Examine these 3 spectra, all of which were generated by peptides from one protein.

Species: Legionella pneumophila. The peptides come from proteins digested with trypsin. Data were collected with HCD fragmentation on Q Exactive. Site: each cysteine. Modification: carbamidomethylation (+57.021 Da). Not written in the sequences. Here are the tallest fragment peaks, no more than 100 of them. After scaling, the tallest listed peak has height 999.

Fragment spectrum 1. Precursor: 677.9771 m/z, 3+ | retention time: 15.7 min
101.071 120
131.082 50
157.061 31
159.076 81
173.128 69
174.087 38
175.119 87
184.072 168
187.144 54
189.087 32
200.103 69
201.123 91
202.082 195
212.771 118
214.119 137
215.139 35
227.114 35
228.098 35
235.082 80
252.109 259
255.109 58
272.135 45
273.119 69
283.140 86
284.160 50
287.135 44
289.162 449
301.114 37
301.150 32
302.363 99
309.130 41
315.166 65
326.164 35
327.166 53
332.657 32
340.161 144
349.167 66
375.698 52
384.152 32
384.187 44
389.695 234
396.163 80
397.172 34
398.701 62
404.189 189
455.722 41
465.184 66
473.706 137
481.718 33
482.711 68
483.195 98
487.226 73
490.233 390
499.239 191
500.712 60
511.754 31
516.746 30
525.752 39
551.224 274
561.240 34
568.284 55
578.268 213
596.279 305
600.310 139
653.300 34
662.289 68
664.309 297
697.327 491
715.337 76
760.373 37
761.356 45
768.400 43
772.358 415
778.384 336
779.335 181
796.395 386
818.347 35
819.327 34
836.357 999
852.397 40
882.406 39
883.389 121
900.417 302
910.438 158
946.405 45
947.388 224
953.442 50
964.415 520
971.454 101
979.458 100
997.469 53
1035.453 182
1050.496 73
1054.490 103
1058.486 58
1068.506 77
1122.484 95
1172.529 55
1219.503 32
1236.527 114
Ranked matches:
* NHGSSITVNSAQGDLM(ox)DNR, 0.99
Fragment ions:
ion	m/z
imm. Q	101.071
internal SA-CO	131.082
internal SA	159.076
internal SI-CO	173.128
internal NS-CO	174.087
y1	175.119
internal NS-H2O	184.072
internal IT-CO	187.144
internal AQ	200.103
internal SI	201.123
internal NS	202.082
internal VN	214.119
internal IT	215.139
b2-NH3	235.082
b2	252.109
internal NSA-H2O	255.109
y2-NH3	272.135
internal NSA	273.119
internal VNS-H2O	283.140
internal SAQ	287.135
y2	289.162
internal QGD	301.114
internal VNS	301.150
b3	309.130
internal TVN	315.166
y5(2+)	332.657
b7-H2O(2+)	340.161
b7(2+)	349.167
b8-H2O(2+)	389.695
b4	396.163
b8(2+)	398.701
y3	404.189
b9(2+)	455.722
b5-H2O	465.184
y8-H2O(2+)	473.706
y8(2+)	482.711
b5	483.195
y4-CH4SO	487.226
b10-H2O(2+)	490.233
b10(2+)	499.239
b11-H2O(2+)	525.752
y4	551.224
a6	568.284
b6-H2O	578.268
b6	596.279
y5-CH4SO	600.310
y5	664.309
b7	697.327
y6-CH4SO	715.337
a8	768.400
y7-CH4SO	772.358
b8-H2O	778.384
y6	779.335
b8	796.395
y7-H2O	818.347
y7-NH3	819.327
y7	836.357
y8-CH4SO	900.417
b9	910.438
y8-H2O	946.405
y8-NH3	947.388
y8	964.415
y9-CH4SO	971.454
b10-H2O	979.458
b10	997.469
y9	1035.453
b11-H2O	1050.496
y10-CH4SO	1058.486
b11	1068.506
y10	1122.484
y11-CH4SO	1172.529
y11-NH3	1219.503
y11	1236.527

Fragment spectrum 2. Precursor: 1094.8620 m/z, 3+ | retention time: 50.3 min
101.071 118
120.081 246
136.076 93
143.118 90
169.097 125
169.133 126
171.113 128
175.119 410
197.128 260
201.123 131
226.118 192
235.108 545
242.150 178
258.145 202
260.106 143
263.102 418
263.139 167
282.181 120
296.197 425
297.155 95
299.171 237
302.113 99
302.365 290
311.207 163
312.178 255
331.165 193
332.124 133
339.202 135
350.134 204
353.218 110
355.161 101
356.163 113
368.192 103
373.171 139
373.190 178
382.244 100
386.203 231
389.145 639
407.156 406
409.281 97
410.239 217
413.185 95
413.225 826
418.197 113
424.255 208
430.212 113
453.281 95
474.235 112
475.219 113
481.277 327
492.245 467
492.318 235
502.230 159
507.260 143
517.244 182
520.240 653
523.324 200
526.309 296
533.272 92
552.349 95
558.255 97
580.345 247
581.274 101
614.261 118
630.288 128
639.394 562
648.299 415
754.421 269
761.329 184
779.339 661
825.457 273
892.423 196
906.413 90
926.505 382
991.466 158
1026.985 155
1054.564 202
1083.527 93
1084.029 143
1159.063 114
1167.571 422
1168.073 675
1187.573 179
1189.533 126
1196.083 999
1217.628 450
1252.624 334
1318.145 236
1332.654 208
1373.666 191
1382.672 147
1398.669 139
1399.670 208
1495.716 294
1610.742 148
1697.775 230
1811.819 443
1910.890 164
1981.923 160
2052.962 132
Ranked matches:
* DFSGLQMIGPALAAVNSDYDYQTADLITHR, 0.99
Fragment ions:
ion	m/z
imm. Q	101.071
imm. F	120.081
imm. Y	136.076
internal GL-CO	143.118
internal PA	169.097
internal GL	171.113
y1	175.119
internal GPA	226.118
a2	235.108
internal LQ	242.150
internal SGL	258.145
internal QM	260.106
b2	263.102
internal PAL	282.181
internal GLQ	299.171
y2	312.178
b3-H2O	332.124
internal IGPA	339.202
b3	350.134
internal PALA	353.218
internal LQM	373.190
internal SGLQ	386.203
b4-H2O	389.145
b4	407.156
y3	413.225
internal PALAA	424.255
internal GLQM	430.212
a5	492.245
b5-H2O	502.230
b5	520.240
internal PALAAV	523.324
y4	526.309
b6-H2O	630.288
y5	639.394
b6	648.299
y6	754.421
b7-H2O	761.329
b7	779.339
y7	825.457
b8	892.423
y15(2+)	906.413
y8	926.505
y17(2+)	991.466
y18(2+)	1026.985
y9	1054.564
y19(2+)	1083.527
y19(2+) 13C	1084.029
y21-NH3(2+)	1159.063
y21(2+)	1167.571
y21(2+) 13C	1168.073
y22-NH3(2+)	1187.573
y22(2+)	1196.083
y10	1217.628
y23(2+)	1252.624
y24(2+)	1318.145
y11	1332.654
y25-NH3(2+)	1373.666
y12	1495.716
y13	1610.742
y14	1697.775
y15	1811.819
y16	1910.890
y17	1981.923
y18	2052.962

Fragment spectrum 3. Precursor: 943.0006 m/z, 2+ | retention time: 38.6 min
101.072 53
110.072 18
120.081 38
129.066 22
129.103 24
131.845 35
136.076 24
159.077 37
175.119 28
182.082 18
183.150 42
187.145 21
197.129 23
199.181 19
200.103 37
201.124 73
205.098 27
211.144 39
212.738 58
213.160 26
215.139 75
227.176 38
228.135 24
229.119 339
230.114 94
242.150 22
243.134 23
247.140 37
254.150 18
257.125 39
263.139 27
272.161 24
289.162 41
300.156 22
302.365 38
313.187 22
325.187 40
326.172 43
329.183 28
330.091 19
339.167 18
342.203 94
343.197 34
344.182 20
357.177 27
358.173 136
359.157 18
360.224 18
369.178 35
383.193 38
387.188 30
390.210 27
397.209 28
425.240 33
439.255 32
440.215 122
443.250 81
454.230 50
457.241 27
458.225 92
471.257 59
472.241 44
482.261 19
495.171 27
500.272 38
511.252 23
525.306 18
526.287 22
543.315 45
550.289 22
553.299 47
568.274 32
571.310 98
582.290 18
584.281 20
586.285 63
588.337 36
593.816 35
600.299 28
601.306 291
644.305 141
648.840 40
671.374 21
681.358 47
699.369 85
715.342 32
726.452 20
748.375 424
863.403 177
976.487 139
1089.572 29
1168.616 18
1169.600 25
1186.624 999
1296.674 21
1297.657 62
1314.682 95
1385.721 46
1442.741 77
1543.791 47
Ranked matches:
* VEITGAQPILDFPNTGGR, 0.99
Fragment ions:
ion	m/z
imm. Q	101.072
imm. F	120.081
internal GA	129.066
internal TG	159.077
y1	175.119
internal PI-CO	183.150
internal IT-CO	187.145
internal IT-H2O	197.129
internal IL-CO	199.181
internal AQ	200.103
a2	201.124
internal PI	211.144
internal IT	215.139
internal IL	227.176
b2	229.119
internal TGA	230.114
internal EI	243.134
internal ITG-H2O	254.150
internal GAQ	257.125
internal ITG	272.161
y3	289.162
internal EIT-H2O	326.172
b3	342.203
internal ITGA	343.197
internal EIT	344.182
internal TGAQ	358.173
y4	390.210
b4-H2O	425.240
internal PILD	439.255
b4	443.250
b5-H2O	482.261
b5	500.272
a6	543.315
b6-H2O	553.299
b6	571.310
y6-NH3	584.281
y11(2+)	593.816
y6	601.306
y12-H2O(2+)	648.840
a7	671.374
b7-H2O	681.358
b7	699.369
y7	748.375
y8	863.403
y9	976.487
y10	1089.572
y11-H2O	1168.616
y11-NH3	1169.600
y11	1186.624
y12-H2O	1296.674
y12-NH3	1297.657
y12	1314.682
y13	1385.721
y14	1442.741
y15	1543.791

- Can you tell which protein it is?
  Lpg1974 family pore-forming outer membrane protein (O6C86_10850, A0AAP3HGA8).

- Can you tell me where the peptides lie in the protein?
  NHGSSITVNSAQGDLMDNR (102-120), DFSGLQMIGPALAAVNSDYDYQTADLITHR (127-156), VEITGAQPILDFPNTGGR (256-273).

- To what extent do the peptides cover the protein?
  The covered part amounts to 67 of 356 residues (19%).